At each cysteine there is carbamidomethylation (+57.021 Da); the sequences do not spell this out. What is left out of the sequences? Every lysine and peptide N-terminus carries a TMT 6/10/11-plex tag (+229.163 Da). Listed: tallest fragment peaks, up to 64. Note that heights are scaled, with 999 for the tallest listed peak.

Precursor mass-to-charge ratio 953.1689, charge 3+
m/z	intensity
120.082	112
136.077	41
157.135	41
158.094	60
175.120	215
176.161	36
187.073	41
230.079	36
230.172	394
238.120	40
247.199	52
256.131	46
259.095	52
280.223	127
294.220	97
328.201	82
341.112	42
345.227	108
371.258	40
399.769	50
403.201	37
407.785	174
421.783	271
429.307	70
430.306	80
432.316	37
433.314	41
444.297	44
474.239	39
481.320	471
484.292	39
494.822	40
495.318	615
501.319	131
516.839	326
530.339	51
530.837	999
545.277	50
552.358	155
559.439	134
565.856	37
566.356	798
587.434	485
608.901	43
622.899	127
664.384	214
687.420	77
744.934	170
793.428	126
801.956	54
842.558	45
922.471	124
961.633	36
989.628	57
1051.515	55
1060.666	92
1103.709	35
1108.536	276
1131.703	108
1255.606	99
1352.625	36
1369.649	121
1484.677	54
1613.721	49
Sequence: KPGTFAAIEDNFGEEEYGVGLR
Match confidence: 99%
Formula: C123[13C]8H199N29[15N]2O40 | Precursor error: +5.2 ppm | Share of listed intensity explained: 79% | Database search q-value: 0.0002 | Species: Desulfitobacterium hafniense | Order taken from the database: P2-G3, G20-L21
Marked peaks: b6^2 530.837, b7^2 566.356, b5^2 495.318, b1 587.434, cleaved tag 230.172, y10 1108.536, b4^2 421.783, y1 175.120, y6 664.384, b10^2 744.934, a1 559.439, y5 501.319, b8^2 622.899, y7 793.428, y8 922.471, y12 1369.649, F immonium 120.082, b7 1131.703, y3 345.227, y11 1255.606, b1^2 294.220, b6 1060.666, y3-NH3 328.201, b9^2 687.420, y1-NH3 158.094, b5 989.628, y9 1051.515, y13 1484.677, b11^2 801.956, internal EE 259.095, internal PGTFAA 545.277, y14 1613.721, internal PGT 256.131, b4 842.558, y4 444.297, Y immonium 136.077, internal GE 187.073, b3^2 371.258, internal PGT-H2O 238.120, y5-NH3 484.292, internal PGTFA 474.239, internal PGTF 403.201, internal DN 230.079, y12-NH3 1352.625, a5 961.633, a7 1103.709

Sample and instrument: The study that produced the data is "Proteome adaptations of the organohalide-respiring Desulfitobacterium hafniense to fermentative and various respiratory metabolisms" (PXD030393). The sample analysed here came from Desulfitobacterium hafniense DCB-2. Conditions of this sample: strain: DCB-2; material: cells; extract: OFF-Gel peptide fraction; fraction: 02. The enzyme used for digestion was trypsin. Spectra from Orbitrap Fusion Lumos, fragmentation method HCD.